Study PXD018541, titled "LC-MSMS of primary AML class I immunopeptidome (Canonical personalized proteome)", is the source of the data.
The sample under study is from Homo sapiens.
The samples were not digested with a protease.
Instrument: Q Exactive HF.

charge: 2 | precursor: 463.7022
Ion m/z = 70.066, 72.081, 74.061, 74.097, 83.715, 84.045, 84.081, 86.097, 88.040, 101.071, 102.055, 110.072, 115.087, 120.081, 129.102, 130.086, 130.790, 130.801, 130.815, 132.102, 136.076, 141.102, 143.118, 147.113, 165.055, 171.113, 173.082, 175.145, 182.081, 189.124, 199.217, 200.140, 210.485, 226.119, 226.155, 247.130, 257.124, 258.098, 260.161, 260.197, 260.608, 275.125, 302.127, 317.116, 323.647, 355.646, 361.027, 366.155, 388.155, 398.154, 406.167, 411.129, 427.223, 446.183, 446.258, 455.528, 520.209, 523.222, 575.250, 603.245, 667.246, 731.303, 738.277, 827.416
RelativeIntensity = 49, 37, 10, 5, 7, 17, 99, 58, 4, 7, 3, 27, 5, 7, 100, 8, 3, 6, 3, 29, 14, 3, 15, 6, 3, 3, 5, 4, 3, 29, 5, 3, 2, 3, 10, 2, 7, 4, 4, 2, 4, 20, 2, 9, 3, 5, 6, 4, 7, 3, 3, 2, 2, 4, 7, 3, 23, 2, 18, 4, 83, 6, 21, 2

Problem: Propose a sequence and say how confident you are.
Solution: HHMGGM(ox)AGL
Reliability: 99%

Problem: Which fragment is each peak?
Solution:
667.25  b6
86.10  L/I immonium
189.12  y2
132.10  y1
110.07  H immonium
520.21  b5
738.28  b7
275.13  b2
388.16  b3-H2O
731.30  b8-CH4SO
260.16  y3
603.25  b6-CH4SO
260.61  b5++
171.11  y2-H2O
398.15  b8++
406.17  b3
247.13  a2

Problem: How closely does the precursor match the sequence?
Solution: The m/z should be 463.7022 in theory, so the error is 0.0 ppm.

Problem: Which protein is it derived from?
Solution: Signal recognition particle subunit SRP54 (SRP54, P61011), residues 472 to 480.

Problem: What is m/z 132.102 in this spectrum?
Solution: m/z 132.102 is identified as y1, representing the last residue (L), charge 1+.

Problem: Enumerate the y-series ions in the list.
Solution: y1, y2 and y3.